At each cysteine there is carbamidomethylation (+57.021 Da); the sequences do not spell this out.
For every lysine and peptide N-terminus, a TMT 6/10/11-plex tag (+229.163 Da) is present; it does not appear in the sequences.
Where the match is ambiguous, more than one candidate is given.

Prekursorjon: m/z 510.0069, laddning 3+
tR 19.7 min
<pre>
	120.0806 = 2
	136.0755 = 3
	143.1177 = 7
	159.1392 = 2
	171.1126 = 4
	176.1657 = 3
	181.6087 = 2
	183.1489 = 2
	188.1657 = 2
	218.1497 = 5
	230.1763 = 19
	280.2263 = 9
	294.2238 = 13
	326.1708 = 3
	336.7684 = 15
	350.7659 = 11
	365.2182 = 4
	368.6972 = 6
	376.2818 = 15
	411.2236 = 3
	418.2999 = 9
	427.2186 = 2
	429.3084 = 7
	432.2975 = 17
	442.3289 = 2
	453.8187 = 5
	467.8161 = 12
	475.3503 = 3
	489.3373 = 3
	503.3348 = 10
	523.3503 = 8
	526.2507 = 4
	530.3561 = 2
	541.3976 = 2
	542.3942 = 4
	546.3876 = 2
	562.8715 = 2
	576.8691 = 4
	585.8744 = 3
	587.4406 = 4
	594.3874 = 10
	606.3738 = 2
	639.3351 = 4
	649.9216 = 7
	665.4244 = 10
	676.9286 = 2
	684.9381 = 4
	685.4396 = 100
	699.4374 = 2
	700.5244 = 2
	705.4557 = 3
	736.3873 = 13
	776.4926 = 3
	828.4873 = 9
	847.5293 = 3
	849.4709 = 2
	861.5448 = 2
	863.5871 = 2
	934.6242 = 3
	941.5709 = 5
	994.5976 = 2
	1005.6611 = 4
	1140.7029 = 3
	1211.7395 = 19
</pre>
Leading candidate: KIYAAFK (0.99)
Calculated monoisotopic mass: 1526.9793 Da
Bond coverage: 6 of 6
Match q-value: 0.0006
Protein: Pyruvate dehydrogenase E1 component (aceE, P0AFG9)
Residues: 369-375
Protein's organism: Escherichia coli
Neutral mass: 1526.999 Da
Residues the ladder does not order: none
Annotated peaks: immonium F at 120.0806 | immonium Y at 136.0755 | b1(2+) at 294.2238 | b2(2+) at 350.7659 | y1 at 376.2818 | b3(2+) at 432.2975 | b4(2+) at 467.8161 | b5(2+) at 503.3348 | y2 at 523.3503 | b6(2+) at 576.8691 | b1 at 587.4406 | y3 at 594.3874 | y4 at 665.4244 | b2 at 700.5244 | y5 at 828.4873 | b3 at 863.5871 | b4 at 934.6242 | y6 at 941.5709 | b5 at 1005.6611

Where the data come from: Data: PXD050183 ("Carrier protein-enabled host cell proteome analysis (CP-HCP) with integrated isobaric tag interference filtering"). Material from Escherichia coli was analysed. Conditions of this sample: strain: DH5-alpha; material: cell lysate digest; medium: LB broth. Digested with trypsin. Precursors were fragmented using HCD; instrument: Orbitrap Fusion.